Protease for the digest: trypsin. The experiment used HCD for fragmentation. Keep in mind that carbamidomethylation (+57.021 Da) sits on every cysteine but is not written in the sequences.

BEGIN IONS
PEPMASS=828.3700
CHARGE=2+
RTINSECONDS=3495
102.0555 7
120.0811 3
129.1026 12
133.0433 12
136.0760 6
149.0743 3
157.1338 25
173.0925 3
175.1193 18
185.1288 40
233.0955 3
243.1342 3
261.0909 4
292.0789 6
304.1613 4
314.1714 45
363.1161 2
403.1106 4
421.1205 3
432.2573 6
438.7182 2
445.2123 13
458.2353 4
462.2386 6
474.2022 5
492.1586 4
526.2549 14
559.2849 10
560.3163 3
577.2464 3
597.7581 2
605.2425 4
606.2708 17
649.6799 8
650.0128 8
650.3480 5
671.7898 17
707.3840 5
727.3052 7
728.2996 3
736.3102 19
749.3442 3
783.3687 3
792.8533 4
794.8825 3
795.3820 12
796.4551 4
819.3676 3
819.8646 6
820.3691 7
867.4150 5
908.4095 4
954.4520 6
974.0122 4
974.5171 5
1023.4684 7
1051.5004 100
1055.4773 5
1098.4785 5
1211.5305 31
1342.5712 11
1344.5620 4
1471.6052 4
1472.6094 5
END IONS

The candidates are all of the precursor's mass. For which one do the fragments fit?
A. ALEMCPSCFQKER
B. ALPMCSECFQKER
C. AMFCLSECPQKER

Answer: A (ALEMCPSCFQKER). Matches among the b and y ions: 20 for A, 10 for B and 5 for C.

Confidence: 99%
Identified fragments:
y8 1051.5004
b3 314.1714
b2 185.1288
y9 1211.5305
a2 157.1338
y11++ 736.3102
y1 175.1193
y9++ 606.2708
y10++ 671.7898
y8++ 526.2549
b4 445.2123
imm(C(cam)) 133.0433
y10 1342.5712
precursor-NH3++ 13C 820.3691
imm(E) 102.0555
y11-H2O++ 727.3052
precursor-NH3++ 819.8646
y3 432.2573
y7 954.4520
internal-MC 292.0789
y5 707.3840
y11 13C 1472.6094
y6 867.4150
internal-EM 261.0909
b5 605.2425
internal-EMC-H2O 403.1106
y11 1471.6052
y12++ 792.8533
y2 304.1613
internal-EMC 421.1205
imm(F) 120.0811
internal-LE 243.1342
internal-EM-CO 233.0955
precursor-H2O++ 819.3676
a5 577.2464
y4 560.3163
y9-NH3++ 597.7581